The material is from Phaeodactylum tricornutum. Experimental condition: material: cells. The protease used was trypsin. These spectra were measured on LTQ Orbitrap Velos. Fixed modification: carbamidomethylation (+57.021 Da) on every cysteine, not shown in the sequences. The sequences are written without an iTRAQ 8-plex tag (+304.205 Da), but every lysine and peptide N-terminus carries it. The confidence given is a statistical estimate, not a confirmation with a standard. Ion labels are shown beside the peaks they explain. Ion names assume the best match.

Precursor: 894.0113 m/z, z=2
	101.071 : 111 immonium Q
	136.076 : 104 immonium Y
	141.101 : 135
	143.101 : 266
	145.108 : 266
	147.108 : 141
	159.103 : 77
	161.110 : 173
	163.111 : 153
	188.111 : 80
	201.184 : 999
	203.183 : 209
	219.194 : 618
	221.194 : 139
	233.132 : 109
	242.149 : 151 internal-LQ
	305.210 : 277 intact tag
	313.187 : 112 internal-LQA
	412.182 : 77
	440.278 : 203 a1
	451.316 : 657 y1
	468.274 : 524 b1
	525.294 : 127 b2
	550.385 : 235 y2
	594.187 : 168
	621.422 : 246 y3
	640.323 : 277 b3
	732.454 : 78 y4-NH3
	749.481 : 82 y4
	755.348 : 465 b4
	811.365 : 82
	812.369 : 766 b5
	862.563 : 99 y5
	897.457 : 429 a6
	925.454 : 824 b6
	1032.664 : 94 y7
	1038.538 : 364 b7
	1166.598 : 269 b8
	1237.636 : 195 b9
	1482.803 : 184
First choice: YGDDGILQAVK
Est. probability: 99%
Modifications: only the fixed ones
Molecular formula: C66[13C]14H131N19[15N]2O24
Calculated monoisotopic mass: 1786.0086 Da
Share of listed intensity explained: 63%
Cleavages seen: 10 of 10
Precursor neutral mass: 1786.008 Da
Stretches of unproven order: none